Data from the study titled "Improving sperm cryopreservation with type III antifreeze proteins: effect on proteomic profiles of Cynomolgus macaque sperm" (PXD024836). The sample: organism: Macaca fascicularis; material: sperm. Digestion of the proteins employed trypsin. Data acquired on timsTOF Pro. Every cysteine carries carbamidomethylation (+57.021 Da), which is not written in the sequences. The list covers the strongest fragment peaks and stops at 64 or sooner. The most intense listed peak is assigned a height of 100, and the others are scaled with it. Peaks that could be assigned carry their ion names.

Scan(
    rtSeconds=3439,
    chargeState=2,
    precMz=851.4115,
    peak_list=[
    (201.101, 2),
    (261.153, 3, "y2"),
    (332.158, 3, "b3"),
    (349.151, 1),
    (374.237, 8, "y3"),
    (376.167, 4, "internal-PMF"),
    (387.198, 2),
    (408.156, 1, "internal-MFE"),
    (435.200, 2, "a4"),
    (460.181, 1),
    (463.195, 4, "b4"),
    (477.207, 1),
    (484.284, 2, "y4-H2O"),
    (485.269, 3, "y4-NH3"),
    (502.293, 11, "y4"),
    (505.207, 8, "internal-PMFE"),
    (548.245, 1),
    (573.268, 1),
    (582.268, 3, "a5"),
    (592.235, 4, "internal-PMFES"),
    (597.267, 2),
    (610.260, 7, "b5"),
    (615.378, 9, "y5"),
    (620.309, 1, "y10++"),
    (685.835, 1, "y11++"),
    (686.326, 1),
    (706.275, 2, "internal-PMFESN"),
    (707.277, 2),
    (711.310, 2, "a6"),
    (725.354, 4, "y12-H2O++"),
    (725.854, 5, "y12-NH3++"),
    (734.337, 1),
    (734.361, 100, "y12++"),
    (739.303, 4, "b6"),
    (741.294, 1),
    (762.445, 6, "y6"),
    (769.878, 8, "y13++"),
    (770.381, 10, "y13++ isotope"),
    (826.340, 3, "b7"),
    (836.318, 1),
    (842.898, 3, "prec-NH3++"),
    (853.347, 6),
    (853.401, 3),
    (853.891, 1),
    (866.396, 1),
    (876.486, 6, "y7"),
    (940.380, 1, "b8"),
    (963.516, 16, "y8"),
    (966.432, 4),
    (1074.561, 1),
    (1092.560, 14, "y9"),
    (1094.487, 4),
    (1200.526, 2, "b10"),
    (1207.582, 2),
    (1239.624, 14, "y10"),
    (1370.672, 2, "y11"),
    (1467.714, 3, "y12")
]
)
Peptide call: YAPMFESNFIQINK (99%)
Modifications: none
Molecular formula: C79H116N18O22S
Monoisotopic mass: 1700.8232 Da
Precursor error: -8.7 ppm
Explained intensity: 88%
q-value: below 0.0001
Observed mass: 1700.808 Da
Residues whose order the peaks leave open: N13-K14